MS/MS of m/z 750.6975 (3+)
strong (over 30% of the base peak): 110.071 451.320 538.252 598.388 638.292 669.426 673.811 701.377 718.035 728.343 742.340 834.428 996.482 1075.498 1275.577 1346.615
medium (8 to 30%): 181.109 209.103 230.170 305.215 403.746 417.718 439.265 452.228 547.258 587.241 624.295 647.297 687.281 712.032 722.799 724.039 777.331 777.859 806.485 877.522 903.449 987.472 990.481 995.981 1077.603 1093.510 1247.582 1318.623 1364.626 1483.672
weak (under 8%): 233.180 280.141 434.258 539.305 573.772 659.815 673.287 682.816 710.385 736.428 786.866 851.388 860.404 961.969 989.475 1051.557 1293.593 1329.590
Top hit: (+304.21)-EREDS(+79.97)GDAEAHAFK(+304.21)
Conf.: 99%
Other contenders: -
Modifications: a TMTpro tag on the N-terminus, phosphorylation on S5 and a TMTpro tag on K14; Elemental formula: C80[13C]14H147N22[15N]4O35P; Theoretical neutral mass: 2249.0611 Da; Error: +4.3 ppm; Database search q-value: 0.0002; Protein: Bromodomain-containing protein 7 (BRD7, Q9NPI1); Residues: 275-288; Protein's organism: Homo sapiens; Precursor neutral mass: 2249.071 Da; Residues whose order the peaks leave open: R2-D4, S5-D7, A8-E9
Peaks accounted for:
| m/z | ion |
|---|---|
| 451.320 | y1 |
| 598.388 | y2 |
| 669.426 | y3 |
| 806.485 | y4 |
| 403.746 | y4^2+ |
| 877.522 | y5 |
| 439.265 | y5^2+ |
| 1077.603 | y7 |
| 539.305 | y7^2+ |
| 434.258 | b1 |
| 834.428 | b4 |
| 417.718 | b4^2+ |
| 587.241 | b7^2+ |
| 687.281 | b9^2+ |
| 722.799 | b10^2+ |
| 903.449 | b5-H3PO4 |
| 452.228 | b5-H3PO4^2+ |
| 1075.498 | b7-H3PO4 |
| 538.252 | b7-H3PO4^2+ |
| 573.772 | b8-H3PO4^2+ |
| 1275.577 | b9-H3PO4 |
| 638.292 | b9-H3PO4^2+ |
| 1346.615 | b10-H3PO4 |
| 673.811 | b10-H3PO4^2+ |
| 1483.672 | b11-H3PO4 |
| 742.340 | b11-H3PO4^2+ |
| 777.859 | b12-H3PO4^2+ |
| 851.388 | b13-H3PO4^2+ |
| 718.035 | prec-H3PO4^3+ |
| 181.109 | AH-CO internal |
| 209.103 | AH internal |
| 280.141 | AHA internal |
| 110.071 | imm. H |
| 305.215 | cleaved tag |

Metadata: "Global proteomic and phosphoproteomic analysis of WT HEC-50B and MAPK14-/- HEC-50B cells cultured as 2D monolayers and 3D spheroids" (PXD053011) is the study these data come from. Taxon: Homo sapiens. Conditions of this sample: strain: HEC-50B; material: cells; time: 12 days culture; extract: phosphopeptides (Fe-NTA enrichment); mixed conditions: wild type and MAPK14 knockout, 2D monolayer and 3D spheroid; fraction: 4. Proteins were subjected to digestion with trypsin. Fragmentation by HCD; spectra measured on Orbitrap Exploris 480.